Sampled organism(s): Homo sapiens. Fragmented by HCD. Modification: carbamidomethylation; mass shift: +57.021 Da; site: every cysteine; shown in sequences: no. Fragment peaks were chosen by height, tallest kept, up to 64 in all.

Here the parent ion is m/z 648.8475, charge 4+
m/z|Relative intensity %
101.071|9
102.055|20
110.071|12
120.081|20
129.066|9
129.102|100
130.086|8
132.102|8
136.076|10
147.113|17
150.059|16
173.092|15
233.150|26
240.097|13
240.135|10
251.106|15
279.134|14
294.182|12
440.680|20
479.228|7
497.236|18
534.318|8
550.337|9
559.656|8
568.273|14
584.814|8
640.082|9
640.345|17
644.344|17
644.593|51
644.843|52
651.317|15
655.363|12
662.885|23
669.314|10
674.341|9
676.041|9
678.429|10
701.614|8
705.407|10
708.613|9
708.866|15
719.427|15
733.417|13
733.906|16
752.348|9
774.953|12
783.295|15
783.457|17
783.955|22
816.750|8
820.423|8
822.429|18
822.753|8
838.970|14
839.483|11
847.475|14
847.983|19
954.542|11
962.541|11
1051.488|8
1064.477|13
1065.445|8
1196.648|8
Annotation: 129.102 = y1-H2O, 644.843 = prec-NH3 4+ isotope, 644.593 = prec-NH3 4+, 662.885 = y10 2+, 783.955 = y12 2+ isotope, 120.081 = F immonium, 102.055 = E immonium, 847.983 = y13 2+ isotope, 497.236 = b4, 147.113 = y1, 644.344 = prec-H2O 4+, 783.457 = y12 2+, 719.427 = y11 2+, 651.317 = b6-H2O, 847.475 = y13 2+, 838.970 = y13-NH3 2+, 568.273 = b5, 240.097 = b2, 774.953 = y12-NH3 2+, 294.182 = y2, 962.541 = y15 2+, 954.542 = y7, 678.429 = y5, 669.314 = b6, 550.337 = y4, 101.071 = Q immonium, 752.348 = b7-H2O, 534.318 = y8 2+, 130.086 = y1-NH3, 479.228 = b4-H2O
Possible identities:
1) (-17.03)-QQKEATTEQQLKELFEKQKFK (0.99)
Calculated monoisotopic mass: 2591.3595 Da
Explained intensity: 59%
Cleavages seen: 14 of 20
Species: Homo sapiens
Precursor neutral mass: 2591.361 Da
Residues the ladder does not order: Q1-Q2, K3-E4, T7-E8, K12-E13, F15-E16, Q18-K19